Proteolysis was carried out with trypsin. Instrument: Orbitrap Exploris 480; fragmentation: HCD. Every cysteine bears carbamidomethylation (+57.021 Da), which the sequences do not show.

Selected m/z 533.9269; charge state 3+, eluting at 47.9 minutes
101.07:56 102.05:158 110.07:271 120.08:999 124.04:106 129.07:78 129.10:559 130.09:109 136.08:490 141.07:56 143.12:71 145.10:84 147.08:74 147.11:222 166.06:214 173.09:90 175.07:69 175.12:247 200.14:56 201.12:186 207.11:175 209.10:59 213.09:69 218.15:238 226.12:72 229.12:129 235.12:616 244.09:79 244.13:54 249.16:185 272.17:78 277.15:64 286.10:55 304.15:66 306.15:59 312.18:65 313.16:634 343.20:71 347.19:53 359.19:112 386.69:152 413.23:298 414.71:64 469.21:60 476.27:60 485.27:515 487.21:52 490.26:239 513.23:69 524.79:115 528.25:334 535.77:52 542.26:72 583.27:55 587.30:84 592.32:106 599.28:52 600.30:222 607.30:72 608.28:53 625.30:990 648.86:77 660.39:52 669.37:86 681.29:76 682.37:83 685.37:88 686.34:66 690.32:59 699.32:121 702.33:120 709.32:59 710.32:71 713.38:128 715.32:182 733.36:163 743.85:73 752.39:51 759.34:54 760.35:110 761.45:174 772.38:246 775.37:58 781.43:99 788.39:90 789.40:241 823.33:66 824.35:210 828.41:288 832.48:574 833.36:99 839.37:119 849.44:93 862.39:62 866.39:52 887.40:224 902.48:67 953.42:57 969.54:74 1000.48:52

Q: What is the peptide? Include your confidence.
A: IDKNEIDFPDTHR (confident)

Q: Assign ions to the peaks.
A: 120.08 is imm F; 625.30 is y5; 313.16 is y5²⁺; 485.27 is int. KNEI; 528.25 is y4; 413.23 is y3; 828.41 is b7; 110.07 is imm H; 175.12 is y1; 772.38 is y6; 887.40 is y7; 600.30 is b5; 201.12 is a2; 207.11 is y3²⁺; 102.05 is imm E; 386.69 is y6²⁺; 229.12 is b2; 713.38 is b6; 743.85 is y12²⁺; 304.15 is y5-H2O²⁺; 686.34 is y11²⁺; 312.18 is y2; 414.71 is b7²⁺; 583.27 is b5-NH3; 1000.48 is y8; 487.21 is int. DKNE

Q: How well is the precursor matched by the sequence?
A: The error is -6.3 ppm relative to the theoretical m/z of 533.9302.

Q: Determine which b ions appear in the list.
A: b2, b5, b6 and b7.

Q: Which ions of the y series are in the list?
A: y1, y2, y3, y4, y5, y6, y7, y8, y11 and y12.

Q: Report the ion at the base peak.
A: The ion at m/z 120.08 is imm F, corresponding to the immonium ion of phenylalanine.